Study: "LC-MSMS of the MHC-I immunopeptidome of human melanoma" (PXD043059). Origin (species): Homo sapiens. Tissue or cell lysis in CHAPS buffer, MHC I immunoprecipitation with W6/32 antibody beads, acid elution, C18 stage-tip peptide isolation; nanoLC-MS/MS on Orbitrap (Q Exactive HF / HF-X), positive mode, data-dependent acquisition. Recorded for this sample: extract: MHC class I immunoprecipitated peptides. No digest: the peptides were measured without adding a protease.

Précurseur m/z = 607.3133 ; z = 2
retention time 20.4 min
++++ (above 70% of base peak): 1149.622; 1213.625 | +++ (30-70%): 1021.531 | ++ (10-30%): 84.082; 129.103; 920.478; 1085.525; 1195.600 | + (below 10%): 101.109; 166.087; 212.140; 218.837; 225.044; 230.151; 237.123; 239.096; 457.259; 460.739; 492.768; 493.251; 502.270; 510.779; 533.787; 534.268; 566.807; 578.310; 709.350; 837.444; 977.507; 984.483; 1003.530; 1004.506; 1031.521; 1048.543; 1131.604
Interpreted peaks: {"166.09": "y1 +F", "237.12": "y2 +A", "578.31": "y5 +RGQ", "709.35": "y6 +M", "837.44": "y7 +K", "984.48": "y8 +M[Oxidation]", "1085.53": "y9 +T", "230.15": "b2 +KT", "977.51": "b8", "1048.54": "b9 +A", "920.48": "y8-CH4SO", "1021.53": "y9-CH4SO", "534.27": "y9-H2O^2", "212.14": "b2-H2O", "1031.52": "b9-NH3", "101.11": "a1", "1213.63": "p", "84.08": "K-NH3 immonium"}
Peptide call: KTM[Oxidation]KMRGQAF
Assignment confidence: confident, 99%
Other contenders: n/a
Modified residues: oxidation on M3 | Calculated mass: 1212.6107 Da | Precursor error: +1.1 ppm | Explained intensity: 60% | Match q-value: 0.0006 | Protein match: U2 small nuclear ribonucleoprotein B'' (SNRPB2, P08579) | Organism: Homo sapiens | Residues the ladder does not order: R6-Q8